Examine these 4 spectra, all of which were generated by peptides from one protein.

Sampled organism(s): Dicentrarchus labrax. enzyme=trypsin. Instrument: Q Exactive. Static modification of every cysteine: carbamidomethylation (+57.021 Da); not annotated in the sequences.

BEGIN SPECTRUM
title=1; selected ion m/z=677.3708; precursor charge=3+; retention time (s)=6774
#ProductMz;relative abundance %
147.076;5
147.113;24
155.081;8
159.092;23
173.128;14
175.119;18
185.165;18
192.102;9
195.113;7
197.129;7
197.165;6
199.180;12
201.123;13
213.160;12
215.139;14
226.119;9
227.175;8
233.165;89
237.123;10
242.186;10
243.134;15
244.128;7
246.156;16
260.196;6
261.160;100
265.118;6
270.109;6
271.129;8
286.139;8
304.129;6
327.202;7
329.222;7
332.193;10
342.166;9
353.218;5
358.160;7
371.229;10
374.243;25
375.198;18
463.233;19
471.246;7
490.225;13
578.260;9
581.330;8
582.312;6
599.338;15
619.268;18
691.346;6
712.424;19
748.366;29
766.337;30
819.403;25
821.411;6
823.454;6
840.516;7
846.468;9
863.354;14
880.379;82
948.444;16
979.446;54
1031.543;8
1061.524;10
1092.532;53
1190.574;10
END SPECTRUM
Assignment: KLELDLKELEAGIDMANK (confidence 0.90)
Peak annotations: 748.366 -> y7 | 819.403 -> y8 | 147.113 -> y1 | 463.233 -> y4 | 712.424 -> b6 | 948.444 -> y9 | 599.338 -> b5 | 242.186 -> b2 | 1190.574 -> y11 | 1061.524 -> y10 | 371.229 -> b3 | 332.193 -> y3 | 578.260 -> y5 | 581.330 -> b5-H2O | 286.139 -> int. GID | 840.516 -> b7 | 471.246 -> int. LELD | 244.128 -> y2-NH3 | 358.160 -> int. ELD | 582.312 -> b5-NH3 | 691.346 -> y6 | 353.218 -> b3-H2O

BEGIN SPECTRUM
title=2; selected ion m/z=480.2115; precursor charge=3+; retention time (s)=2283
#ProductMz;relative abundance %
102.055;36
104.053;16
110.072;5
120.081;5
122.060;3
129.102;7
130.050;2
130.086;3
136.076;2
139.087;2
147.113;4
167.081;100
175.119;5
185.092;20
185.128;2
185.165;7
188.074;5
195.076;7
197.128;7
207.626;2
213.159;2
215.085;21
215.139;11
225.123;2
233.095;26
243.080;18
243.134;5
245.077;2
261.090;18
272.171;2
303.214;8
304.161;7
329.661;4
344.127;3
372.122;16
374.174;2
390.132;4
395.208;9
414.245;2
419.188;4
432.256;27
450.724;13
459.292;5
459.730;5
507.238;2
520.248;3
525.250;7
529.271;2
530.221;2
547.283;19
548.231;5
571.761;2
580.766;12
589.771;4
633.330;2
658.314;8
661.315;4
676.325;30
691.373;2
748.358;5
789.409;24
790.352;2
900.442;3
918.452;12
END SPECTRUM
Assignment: EMEMELEDERK (confidence 0.99)
Peak annotations: 102.055 -> a1 | 676.325 -> y5 | 432.256 -> y3 | 233.095 -> a2 | 789.409 -> y6 | 547.283 -> y4 | 261.090 -> b2 | 243.080 -> b2-H2O | 372.122 -> b3-H2O | 104.053 -> M immonium | 450.724 -> y7-H2O^2 | 918.452 -> y7 | 580.766 -> y9-H2O^2 | 215.139 -> int. EL-CO | 395.208 -> y6^2 | 303.214 -> y2 | 658.314 -> y5-H2O | 525.250 -> y8^2 | 129.102 -> y1-H2O | 459.730 -> y7^2 | 243.134 -> int. EL | 147.113 -> y1 | 329.661 -> y5-H2O^2 | 390.132 -> b3 | 589.771 -> y9^2 | 900.442 -> y7-H2O | 130.086 -> y1-NH3 | 414.245 -> y3-H2O | 207.626 -> y3-H2O^2 | 529.271 -> y4-H2O | 225.123 -> int. EL-H2O | 530.221 -> int. EDER | 245.077 -> int. ED | 374.174 -> int. MEL

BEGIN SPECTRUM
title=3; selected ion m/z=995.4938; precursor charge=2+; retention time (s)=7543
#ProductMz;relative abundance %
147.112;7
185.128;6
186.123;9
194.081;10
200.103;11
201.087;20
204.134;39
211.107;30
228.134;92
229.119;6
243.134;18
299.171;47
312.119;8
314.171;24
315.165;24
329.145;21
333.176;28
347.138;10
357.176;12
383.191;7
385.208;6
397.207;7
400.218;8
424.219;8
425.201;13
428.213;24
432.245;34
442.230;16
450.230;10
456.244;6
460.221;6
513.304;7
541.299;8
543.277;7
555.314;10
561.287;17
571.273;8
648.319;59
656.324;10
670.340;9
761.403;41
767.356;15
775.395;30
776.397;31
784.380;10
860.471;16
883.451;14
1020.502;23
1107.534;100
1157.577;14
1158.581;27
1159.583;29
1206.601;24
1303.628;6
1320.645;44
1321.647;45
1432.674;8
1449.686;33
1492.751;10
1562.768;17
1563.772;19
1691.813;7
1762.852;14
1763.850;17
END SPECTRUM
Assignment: VQAELENVSCVLSEVEGK (confidence 0.99)
Peak annotations: 1107.534 -> y10 | 228.134 -> b2 | 648.319 -> y6 | 299.171 -> b3 | 1321.647 -> y12 13C | 1320.645 -> y12 | 761.403 -> y7 | 204.134 -> y2 | 432.245 -> y4 | 1449.686 -> y13 | 211.107 -> b2-NH3 | 333.176 -> y3 | 428.213 -> b4 | 315.165 -> y3-H2O | 1206.601 -> y11 | 314.171 -> int. AEL | 1020.502 -> y9 | 329.145 -> int. QAE | 201.087 -> int. AE | 1563.772 -> y14 13C | 243.134 -> int. EL | 561.287 -> y5 | 1763.850 -> y16 13C | 1562.768 -> y14 | 442.230 -> int. QAEL | 860.471 -> y8 | 767.356 -> b7-NH3 | 883.451 -> b8 | 1762.852 -> y16 | 357.176 -> int. LEN | 200.103 -> int. QA | 347.138 -> int. VSC | 784.380 -> b7 | 186.123 -> y2-H2O | 670.340 -> b6 | 541.299 -> b5 | 400.218 -> a4 | 1691.813 -> y15 | 543.277 -> y5-H2O | 513.304 -> a5 | 147.112 -> y1 | 460.221 -> int. SCVL | 1303.628 -> y12-NH3 | 456.244 -> int. LENV | 229.119 -> int. EV
Likely interfering peptide: AIAELGIYPAVDPLDSTSR (2+, m/z 994.52): 185.128 -> b2 | 385.208 -> b4 | 450.230 -> y4 | 555.314 -> b6 | 775.395 -> y7 | 1157.577 -> y11

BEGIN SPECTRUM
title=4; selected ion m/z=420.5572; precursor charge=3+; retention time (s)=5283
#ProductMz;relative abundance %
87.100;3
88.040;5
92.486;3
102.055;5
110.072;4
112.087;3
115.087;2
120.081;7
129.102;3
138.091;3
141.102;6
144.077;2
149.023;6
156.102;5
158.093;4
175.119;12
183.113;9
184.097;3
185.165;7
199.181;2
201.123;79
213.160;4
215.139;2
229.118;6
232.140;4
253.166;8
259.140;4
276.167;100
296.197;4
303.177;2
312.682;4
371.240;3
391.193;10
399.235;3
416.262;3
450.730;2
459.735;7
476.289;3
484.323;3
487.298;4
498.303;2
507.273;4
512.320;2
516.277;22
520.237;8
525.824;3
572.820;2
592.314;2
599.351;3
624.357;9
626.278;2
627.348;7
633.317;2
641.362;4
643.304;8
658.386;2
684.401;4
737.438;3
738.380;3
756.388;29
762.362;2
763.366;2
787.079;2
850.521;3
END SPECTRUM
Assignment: DLIRELEDTR (confidence 0.99)
Peak annotations: 276.167 -> y2 | 201.123 -> a2 | 516.277 -> y8^2 | 175.119 -> y1 | 391.193 -> y3 | 520.237 -> y4 | 459.735 -> y7^2 | 627.348 -> b5 | 229.118 -> b2 | 88.040 -> a1 | 102.055 -> E immonium | 507.273 -> y8-H2O^2 | 158.093 -> y1-NH3 | 259.140 -> y2-NH3 | 112.087 -> R-NH3 immonium | 599.351 -> a5 | 399.235 -> int. IRE | 498.303 -> b4 | 762.362 -> y6 | 572.820 -> y9^2 | 512.320 -> int. LIRE | 450.730 -> y7-H2O^2 | 633.317 -> y5

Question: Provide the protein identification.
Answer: Myosin-9 (LOC127357124, A0A8C4IEE6).